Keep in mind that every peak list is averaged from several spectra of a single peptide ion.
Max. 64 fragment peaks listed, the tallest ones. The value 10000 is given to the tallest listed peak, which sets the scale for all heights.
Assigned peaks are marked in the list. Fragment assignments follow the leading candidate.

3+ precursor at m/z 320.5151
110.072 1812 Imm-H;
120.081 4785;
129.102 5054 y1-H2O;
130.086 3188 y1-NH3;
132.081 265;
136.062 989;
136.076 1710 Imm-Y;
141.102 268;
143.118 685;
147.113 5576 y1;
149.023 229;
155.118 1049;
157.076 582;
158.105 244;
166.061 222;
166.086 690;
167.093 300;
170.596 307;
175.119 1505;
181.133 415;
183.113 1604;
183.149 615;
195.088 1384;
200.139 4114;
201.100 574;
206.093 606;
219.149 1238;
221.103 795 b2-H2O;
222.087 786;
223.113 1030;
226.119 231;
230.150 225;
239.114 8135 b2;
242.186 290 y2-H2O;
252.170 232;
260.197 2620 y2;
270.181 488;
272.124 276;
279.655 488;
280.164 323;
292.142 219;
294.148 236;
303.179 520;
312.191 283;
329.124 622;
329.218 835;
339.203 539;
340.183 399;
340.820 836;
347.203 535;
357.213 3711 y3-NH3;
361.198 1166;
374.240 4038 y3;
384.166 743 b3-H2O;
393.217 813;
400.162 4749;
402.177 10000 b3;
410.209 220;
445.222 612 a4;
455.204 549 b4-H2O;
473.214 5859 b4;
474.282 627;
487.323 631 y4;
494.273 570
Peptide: THYAINLK - 0.99
Calculated mass: 958.5236 Da
Matched intensity: 58%
Protein: Protein YnjB (ynjB, P76223)
Order not fixed by the main ion series: T1-H2

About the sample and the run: organism=Escherichia coli. The fragmentation method was HCD.